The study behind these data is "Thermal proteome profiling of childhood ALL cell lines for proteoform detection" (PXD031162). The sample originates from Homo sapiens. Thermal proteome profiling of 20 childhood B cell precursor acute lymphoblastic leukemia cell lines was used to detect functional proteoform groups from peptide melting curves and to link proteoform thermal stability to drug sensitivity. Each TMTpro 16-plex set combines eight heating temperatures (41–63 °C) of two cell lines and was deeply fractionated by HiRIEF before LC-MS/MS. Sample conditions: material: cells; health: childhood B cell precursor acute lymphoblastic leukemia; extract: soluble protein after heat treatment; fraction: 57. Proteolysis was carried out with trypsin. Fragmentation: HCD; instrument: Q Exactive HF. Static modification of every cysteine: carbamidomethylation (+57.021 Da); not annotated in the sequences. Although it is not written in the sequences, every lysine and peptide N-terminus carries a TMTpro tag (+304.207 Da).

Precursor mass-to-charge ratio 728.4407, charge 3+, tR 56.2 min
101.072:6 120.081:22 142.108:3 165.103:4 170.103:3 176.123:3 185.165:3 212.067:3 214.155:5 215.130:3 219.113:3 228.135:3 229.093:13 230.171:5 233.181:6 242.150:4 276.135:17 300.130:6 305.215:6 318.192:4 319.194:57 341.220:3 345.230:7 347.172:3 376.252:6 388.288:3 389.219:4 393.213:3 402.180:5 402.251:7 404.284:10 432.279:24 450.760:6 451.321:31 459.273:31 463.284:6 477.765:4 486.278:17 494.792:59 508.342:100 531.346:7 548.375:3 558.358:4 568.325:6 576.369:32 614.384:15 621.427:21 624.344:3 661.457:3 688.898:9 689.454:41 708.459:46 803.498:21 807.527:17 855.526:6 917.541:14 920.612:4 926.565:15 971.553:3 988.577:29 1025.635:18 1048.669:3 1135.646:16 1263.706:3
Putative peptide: ASLINNAFQLVSIGK 99%
Calculated mass: 2182.2971 Da
Intensity explained: 59%
Bonds covered: 14 of 14
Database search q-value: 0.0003
From protein: Endoplasmic reticulum aminopeptidase 1 (ERAP1, Q9NZ08)
Position in protein: 637-651
Protein's organism: Homo sapiens
Measured neutral mass: 2182.300 Da
Labelled peaks: 101.07 Imm-Q; 120.08 Imm-F; 214.16 QL-CO internal; 219.11 AF internal; 228.14 IN internal; 229.09 NN internal; 242.15 QL internal; 276.14 FQ internal; 300.13 NNA internal; 305.22 tag ion; 341.22 LIN internal; 347.17 AFQ internal; 376.25 b1; 389.22 FQL internal; 451.32 y1; 463.28 b2; 508.34 y2; 548.38 a3; 558.36 b3-H2O; 576.37 b3; 621.43 y3; 661.46 a4; 689.45 b4; 708.46 y4; 803.50 b5; 807.53 y5; 917.54 b6; 920.61 y6; 971.55 b7-NH3; 988.58 b7; 1048.67 y7; 1135.65 b8; 1263.71 b9